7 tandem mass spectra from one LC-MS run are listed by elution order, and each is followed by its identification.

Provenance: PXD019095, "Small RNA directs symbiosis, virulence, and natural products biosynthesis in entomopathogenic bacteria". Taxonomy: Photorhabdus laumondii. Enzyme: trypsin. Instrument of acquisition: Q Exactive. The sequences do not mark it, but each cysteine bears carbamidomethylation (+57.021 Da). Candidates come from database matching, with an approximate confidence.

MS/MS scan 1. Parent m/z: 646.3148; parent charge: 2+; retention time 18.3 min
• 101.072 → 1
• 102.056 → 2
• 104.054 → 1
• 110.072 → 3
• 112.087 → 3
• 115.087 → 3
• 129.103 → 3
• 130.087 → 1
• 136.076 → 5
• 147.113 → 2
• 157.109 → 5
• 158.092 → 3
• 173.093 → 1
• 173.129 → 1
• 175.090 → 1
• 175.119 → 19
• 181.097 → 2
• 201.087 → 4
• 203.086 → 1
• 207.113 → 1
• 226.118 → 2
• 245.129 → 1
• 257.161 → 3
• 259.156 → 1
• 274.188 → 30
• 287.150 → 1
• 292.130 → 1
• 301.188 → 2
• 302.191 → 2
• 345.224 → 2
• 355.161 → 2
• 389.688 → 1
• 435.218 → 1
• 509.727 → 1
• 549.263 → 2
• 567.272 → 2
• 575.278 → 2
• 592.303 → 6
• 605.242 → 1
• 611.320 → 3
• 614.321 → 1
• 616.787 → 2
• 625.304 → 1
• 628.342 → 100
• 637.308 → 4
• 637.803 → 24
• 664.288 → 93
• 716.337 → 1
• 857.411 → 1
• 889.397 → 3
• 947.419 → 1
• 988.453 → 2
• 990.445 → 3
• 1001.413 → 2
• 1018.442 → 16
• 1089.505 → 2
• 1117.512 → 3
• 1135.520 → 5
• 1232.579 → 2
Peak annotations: 101.072: immonium Q; 102.056: immonium E; 104.054: immonium M; 112.087: immonium R-NH3; 157.109: y1-H2O; 158.092: y1-NH3; 175.119: y1; 226.118: int PQ; 257.161: y2-NH3; 274.188: y2; 287.150: b2-NH3; 355.161: int PQE; 435.218: b3; 509.727: b8^2+; 549.263: b4; 611.320: y5-NH3; 628.342: y5; 637.308: precursor-H2O^2+; 637.803: precursor-NH3^2+; 664.288: b5; 857.411: y7; 889.397: b7; 988.453: y8; 990.445: a8; 1001.413: b8-NH3; 1018.442: b8; 1089.505: a9; 1117.512: b9; 1135.520: y9
Best hit: RFMNDPQEVR - 99%
Bonds covered: 8 of 9; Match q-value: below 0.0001; Organism: Photorhabdus laumondii

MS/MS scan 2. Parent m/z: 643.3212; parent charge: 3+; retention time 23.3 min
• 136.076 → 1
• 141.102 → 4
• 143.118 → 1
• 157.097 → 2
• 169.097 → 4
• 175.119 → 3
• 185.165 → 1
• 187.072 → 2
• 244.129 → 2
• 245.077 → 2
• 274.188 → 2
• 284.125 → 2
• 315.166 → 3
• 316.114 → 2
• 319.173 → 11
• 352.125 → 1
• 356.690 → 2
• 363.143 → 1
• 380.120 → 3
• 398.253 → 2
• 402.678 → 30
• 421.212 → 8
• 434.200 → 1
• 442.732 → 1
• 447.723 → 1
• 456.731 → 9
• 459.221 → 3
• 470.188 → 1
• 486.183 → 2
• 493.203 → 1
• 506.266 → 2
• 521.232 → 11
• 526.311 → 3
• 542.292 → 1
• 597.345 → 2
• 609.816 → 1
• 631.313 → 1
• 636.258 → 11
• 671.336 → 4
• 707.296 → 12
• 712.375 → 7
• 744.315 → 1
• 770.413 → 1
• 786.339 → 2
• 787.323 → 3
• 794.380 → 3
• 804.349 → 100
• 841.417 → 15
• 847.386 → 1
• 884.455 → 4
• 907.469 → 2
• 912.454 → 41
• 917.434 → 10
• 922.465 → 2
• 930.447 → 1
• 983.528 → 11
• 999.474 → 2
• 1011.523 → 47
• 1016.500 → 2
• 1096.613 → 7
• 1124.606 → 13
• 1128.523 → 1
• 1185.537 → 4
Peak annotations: 141.102: int PA-CO; 169.097: int PA; 175.119: y1; 187.072: int AD; 245.077: int DE; 284.125: int PAD; 316.114: int ADE; 319.173: y3; 356.690: b6^2+; 398.253: b3; 402.678: y8^2+; 421.212: b7^2+; 434.200: y4; 447.723: b8-H2O^2+; 456.731: b8^2+; 459.221: y9^2+; 486.183: int PADSD; 506.266: b9^2+; 521.232: y5; 526.311: b4; 597.345: b5; 636.258: y6; 707.296: y7; 712.375: b6; 786.339: y8-H2O; 787.323: y8-NH3; 804.349: y8; 841.417: b7; 884.455: a8; 912.454: b8; 917.434: y9; 983.528: a9; 999.474: y10-NH3; 1011.523: b9; 1016.500: y10; 1096.613: a10; 1124.606: b10
Best hit: RQIQADEAVIPADSDSGR - 99%
Bonds covered: 14 of 17; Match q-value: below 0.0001; Organism: Photorhabdus laumondii

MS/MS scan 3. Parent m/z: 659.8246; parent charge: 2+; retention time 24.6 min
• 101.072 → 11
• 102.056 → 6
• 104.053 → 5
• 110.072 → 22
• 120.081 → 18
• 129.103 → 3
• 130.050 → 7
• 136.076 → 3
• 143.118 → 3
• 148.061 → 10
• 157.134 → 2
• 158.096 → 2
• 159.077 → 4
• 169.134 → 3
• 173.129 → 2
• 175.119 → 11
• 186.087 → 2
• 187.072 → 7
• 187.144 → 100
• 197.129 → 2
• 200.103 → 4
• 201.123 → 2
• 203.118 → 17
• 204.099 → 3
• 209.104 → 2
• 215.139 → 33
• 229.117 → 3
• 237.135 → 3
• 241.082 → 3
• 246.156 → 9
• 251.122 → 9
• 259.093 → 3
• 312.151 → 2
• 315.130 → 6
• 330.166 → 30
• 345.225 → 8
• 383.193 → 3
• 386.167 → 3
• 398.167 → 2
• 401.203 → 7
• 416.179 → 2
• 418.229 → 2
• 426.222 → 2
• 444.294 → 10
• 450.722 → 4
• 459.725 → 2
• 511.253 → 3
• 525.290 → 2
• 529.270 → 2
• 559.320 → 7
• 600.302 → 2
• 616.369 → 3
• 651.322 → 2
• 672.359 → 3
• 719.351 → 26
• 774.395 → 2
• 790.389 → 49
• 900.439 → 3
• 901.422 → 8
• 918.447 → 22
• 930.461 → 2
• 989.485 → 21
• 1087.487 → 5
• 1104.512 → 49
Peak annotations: 101.072: immonium Q; 159.077: int DA-CO; 175.119: y1; 187.072: int DA; 187.144: a2; 197.129: b2-H2O; 200.103: int AQ; 201.123: int LD-CO; 215.139: b2; 229.117: int LD; 246.156: y2; 315.130: int DAQ; 330.166: b3; 345.225: y3; 383.193: b4-H2O; 386.167: int DAQA; 401.203: b4; 444.294: y4; 450.722: y8-H2O^2+; 459.725: y8^2+; 511.253: b5-H2O; 559.320: y5; 600.302: b6; 719.351: y6; 790.389: y7; 900.439: y8-H2O; 901.422: y8-NH3; 918.447: y8; 989.485: y9; 1087.487: y10-NH3; 1104.512: y10
Best hit: TLDAQACDVVAR - 99%
Bonds covered: 10 of 11; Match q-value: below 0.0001; Organism: Photorhabdus laumondii

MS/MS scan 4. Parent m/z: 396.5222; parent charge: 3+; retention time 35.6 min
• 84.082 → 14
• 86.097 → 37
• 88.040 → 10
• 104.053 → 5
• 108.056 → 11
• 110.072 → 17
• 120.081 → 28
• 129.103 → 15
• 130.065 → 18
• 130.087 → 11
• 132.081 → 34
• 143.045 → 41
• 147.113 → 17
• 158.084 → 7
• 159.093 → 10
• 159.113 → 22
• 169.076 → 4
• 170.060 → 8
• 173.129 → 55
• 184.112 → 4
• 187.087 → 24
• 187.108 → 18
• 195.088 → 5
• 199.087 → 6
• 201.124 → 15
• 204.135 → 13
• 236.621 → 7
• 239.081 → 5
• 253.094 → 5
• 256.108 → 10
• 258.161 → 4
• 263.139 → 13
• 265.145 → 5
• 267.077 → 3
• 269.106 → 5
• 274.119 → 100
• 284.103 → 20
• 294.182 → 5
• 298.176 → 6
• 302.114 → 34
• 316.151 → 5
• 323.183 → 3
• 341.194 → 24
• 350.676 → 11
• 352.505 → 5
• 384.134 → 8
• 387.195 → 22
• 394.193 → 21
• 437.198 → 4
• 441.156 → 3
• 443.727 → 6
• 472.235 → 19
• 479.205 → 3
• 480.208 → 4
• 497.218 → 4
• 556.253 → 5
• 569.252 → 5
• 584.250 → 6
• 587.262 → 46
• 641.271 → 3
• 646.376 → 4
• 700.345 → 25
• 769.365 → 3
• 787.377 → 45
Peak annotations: 84.082: immonium K-NH3; 86.097: immonium L/I; 88.040: a1; 104.053: immonium M; 110.072: immonium H; 129.103: y1-H2O; 130.087: y1-NH3; 147.113: y1; 159.093: immonium W; 173.129: int SL-CO; 187.108: y2-NH3; 195.088: int HG; 201.124: int SL; 204.135: y2; 236.621: y4^2+; 269.106: int MH; 274.119: a2; 284.103: b2-H2O; 302.114: b2; 316.151: int SLD; 323.183: y3-H2O; 341.194: y3; 350.676: y6^2+; 384.134: int DMH; 394.193: y7^2+; 441.156: int DMHG; 443.727: y8^2+; 472.235: y4; 497.218: int LDMH; 569.252: y5-H2O; 587.262: y5; 700.345: y6; 769.365: y7-H2O; 787.377: y7
Best hit: DWVSLDMHGK - 99%
Bonds covered: 8 of 9; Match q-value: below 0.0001; Organism: Photorhabdus laumondii

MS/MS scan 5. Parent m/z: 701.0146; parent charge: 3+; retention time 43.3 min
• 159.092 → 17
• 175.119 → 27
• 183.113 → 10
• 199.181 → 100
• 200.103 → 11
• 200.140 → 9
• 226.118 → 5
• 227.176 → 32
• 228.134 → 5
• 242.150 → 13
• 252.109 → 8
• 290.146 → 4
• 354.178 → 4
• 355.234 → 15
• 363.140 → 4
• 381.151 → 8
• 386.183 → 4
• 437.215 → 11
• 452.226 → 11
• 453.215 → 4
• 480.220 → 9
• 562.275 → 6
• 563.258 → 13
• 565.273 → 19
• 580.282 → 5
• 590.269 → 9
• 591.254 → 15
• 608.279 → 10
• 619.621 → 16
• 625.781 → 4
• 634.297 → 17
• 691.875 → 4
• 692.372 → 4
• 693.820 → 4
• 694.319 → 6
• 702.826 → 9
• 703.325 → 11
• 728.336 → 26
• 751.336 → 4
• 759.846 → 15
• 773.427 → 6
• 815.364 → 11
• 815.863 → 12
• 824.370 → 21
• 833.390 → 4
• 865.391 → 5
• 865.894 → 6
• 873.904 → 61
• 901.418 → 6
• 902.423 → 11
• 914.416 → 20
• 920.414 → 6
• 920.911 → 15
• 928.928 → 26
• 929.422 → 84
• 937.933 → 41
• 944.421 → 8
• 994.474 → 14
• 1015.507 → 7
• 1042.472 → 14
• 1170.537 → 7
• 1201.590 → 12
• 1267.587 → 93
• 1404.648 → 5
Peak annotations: 159.092: immonium W; 175.119: y1; 199.181: a2; 200.140: int QV-CO; 226.118: int PQ; 227.176: b2; 228.134: int QV; 242.150: int LQ; 252.109: int NH; 290.146: y2; 354.178: int PQQ; 355.234: b3; 363.140: int ENH-H2O; 381.151: int ENH; 437.215: y3; 480.220: int VENH; 565.273: y4; 625.781: y9-NH3^2+; 634.297: y9^2+; 693.820: y10-H2O^2+; 694.319: y10-NH3^2+; 702.826: y10^2+; 703.325: int PQQWY; 728.336: y5; 751.336: y11-NH3^2+; 759.846: y11^2+; 815.364: y12-H2O^2+; 815.863: y12-NH3^2+; 824.370: y12^2+; 865.391: y13-NH3^2+; 865.894: y13-NH3^2+ 13C; 873.904: y13^2+; 914.416: y6; 928.928: y14-H2O^2+; 929.422: y14-NH3^2+; 937.933: y14^2+; 994.474: y15^2+; 1042.472: y7; 1170.537: y8; 1267.587: y9; 1404.648: y10
Best hit: LLQVENHPQQWYQFDR - 99%
Bonds covered: 15 of 15; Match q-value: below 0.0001; Organism: Photorhabdus laumondii

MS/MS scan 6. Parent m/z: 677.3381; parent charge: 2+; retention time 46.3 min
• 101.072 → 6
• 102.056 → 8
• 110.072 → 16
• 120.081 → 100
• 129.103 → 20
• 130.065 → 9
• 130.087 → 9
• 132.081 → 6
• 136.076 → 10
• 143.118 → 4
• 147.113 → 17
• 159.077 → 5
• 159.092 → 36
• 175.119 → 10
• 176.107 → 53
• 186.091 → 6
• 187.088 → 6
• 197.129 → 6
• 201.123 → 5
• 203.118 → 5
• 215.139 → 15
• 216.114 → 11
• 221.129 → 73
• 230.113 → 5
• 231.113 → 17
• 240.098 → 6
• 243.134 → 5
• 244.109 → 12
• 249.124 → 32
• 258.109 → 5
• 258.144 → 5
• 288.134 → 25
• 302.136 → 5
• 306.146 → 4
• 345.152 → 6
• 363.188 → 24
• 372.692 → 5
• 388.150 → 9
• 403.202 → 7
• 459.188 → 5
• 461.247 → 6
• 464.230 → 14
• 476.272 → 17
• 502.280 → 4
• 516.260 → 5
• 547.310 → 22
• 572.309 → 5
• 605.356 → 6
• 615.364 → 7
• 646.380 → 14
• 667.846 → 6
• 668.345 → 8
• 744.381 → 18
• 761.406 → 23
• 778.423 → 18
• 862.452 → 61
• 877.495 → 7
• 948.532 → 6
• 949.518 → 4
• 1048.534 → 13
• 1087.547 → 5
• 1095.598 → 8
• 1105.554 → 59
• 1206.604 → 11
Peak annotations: 102.056: immonium E; 120.081: immonium F; 129.103: y1-H2O; 130.087: y1-NH3; 147.113: y1; 159.077: int TG; 159.092: immonium W; 201.123: int LS; 216.114: int GW-CO; 221.129: a2; 231.113: b2-H2O; 244.109: int GW; 249.124: b2; 258.144: y2-H2O; 288.134: b3-H2O; 306.146: b3; 345.152: int TGW; 363.188: y3; 372.692: y7-NH3^2+; 476.272: y4; 516.260: y9-NH3^2+; 547.310: y5; 646.380: y6; 744.381: y7-NH3; 761.406: y7; 862.452: y8; 1048.534: y9; 1087.547: y10-H2O; 1105.554: y10; 1206.604: y11
Best hit: FTGWTDVALSEK - 99%
Bonds covered: 10 of 11; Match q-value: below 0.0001; Organism: Photorhabdus laumondii

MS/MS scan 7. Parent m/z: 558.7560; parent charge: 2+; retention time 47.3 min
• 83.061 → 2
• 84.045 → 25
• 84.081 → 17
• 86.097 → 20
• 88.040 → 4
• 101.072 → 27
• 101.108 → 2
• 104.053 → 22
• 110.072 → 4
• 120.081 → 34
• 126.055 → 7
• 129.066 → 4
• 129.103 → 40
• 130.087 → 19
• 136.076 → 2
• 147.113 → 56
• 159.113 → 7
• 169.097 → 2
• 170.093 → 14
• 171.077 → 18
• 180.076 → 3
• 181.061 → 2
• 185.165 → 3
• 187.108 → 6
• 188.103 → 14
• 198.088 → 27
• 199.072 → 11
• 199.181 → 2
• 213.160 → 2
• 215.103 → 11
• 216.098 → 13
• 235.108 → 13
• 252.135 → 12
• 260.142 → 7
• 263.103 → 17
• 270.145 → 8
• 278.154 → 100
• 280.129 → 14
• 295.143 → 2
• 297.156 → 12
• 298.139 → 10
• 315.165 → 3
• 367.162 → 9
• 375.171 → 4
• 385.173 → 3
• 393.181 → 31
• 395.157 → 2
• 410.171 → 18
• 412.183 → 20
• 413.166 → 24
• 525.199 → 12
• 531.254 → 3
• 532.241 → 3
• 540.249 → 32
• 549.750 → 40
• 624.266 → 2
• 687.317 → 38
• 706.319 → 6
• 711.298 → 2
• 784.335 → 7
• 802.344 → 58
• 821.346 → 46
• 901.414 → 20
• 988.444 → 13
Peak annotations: 84.045: immonium Q-NH3; 84.081: immonium K-NH3; 88.040: immonium D; 101.072: a1; 101.108: immonium K; 104.053: immonium M; 120.081: immonium F; 129.103: y1-H2O; 130.087: y1-NH3; 147.113: y1; 159.113: int SV-CO; 169.097: int SV-H2O; 187.108: int SV; 188.103: a2; 198.088: b2-H2O; 199.072: b2-NH3; 215.103: int VD; 216.098: b2; 235.108: int DF-CO; 260.142: y2-H2O; 263.103: int DF; 278.154: y2; 295.143: int FF; 297.156: b3-H2O; 298.139: b3-NH3; 315.165: b3; 375.171: y3-H2O; 393.181: y3; 410.171: int DFF; 412.183: b4-H2O; 413.166: b4-NH3; 525.199: int DFFD; 540.249: y4; 549.750: precursor-H2O^2+; 687.317: y5; 706.319: b6-H2O; 784.335: y6-H2O; 802.344: y6; 821.346: b7-H2O; 901.414: y7; 988.444: y8
Best hit: QSVDFFDMK - 99%
Bonds covered: 8 of 8; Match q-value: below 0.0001; Organism: Photorhabdus laumondii